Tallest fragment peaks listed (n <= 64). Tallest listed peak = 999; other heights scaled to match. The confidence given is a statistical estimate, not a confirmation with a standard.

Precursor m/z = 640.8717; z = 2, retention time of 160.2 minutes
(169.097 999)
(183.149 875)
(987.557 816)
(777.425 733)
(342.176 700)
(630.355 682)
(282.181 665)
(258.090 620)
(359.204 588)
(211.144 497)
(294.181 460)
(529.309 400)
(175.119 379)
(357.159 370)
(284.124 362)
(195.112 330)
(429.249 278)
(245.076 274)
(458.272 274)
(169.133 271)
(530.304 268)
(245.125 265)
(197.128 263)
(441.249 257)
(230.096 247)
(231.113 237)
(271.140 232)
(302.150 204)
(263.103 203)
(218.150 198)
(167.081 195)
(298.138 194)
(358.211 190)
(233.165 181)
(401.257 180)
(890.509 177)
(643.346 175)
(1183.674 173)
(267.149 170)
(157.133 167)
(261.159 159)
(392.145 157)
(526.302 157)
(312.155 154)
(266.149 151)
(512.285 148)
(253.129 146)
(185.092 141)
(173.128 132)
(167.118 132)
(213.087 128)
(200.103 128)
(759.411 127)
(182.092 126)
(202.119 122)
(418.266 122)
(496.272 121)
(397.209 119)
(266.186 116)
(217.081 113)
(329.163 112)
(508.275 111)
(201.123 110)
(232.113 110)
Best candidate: PPVPLFTAVPSR (confidence 0.99)
Mods: none
Theoretical neutral mass: 1279.7289 Da
Mass error: -0.0 ppm
Cleavages seen: 10 of 11
Residues whose order the peaks leave open: P10-S11
Labelled peaks:
y1	175.119
y3	359.204
y4	458.272
y5	529.309
y6	630.355
y7	777.425
y8	890.509
y9	987.557
y11	1183.674
b2	195.112
b3	294.181
y2-NH3	245.125
y3-NH3	342.176
y4-NH3	441.249
y5-NH3	512.285
y7-H2O	759.411
a2	167.118
a3	266.186
PLF internal	358.211

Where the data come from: In terms of species, the sample is from Homo sapiens. Sample details: strain: HEK-293; material: cells. MS2 fragmentation method: HCD.